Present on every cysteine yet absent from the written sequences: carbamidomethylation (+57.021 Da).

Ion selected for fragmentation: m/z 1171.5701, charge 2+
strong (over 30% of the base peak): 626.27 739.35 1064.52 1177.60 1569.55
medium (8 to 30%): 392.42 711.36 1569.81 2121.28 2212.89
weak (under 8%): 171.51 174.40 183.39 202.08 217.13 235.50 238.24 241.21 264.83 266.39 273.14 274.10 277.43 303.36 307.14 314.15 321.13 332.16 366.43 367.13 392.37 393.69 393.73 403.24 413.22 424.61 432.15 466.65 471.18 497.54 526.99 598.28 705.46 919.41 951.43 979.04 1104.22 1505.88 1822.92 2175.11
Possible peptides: {"IASCGHIPVEIPFSVTNSDAVE": "probable"}
Modifications: only the fixed ones
Chemical formula: C102H160N26O35S
Calculated mass: 2341.1260 Da
Backbone bonds with an ion: 6 of 21
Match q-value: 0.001
Order not shown by the fragments: I1-H6, P8-E10, P12-F13, S14-N17, S18-E22
Fragment ions: {"b6": 626.27, "b7": 739.35, "b10": 1064.52, "b11": 1177.60, "b13(2+)": 711.36, "b17": 1822.92, "a6": 598.28, "NS internal": 202.08, "SDA internal": 274.10, "PFS-H2O internal": 314.15, "PFS internal": 332.16}

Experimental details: Species: Schistosoma mansoni. Sample details: material: esophageal fragment of adult worm; time: adult, 45 days after mouse infection. The proteins were cleaved with trypsin. The spectra were recorded on Q Exactive HF.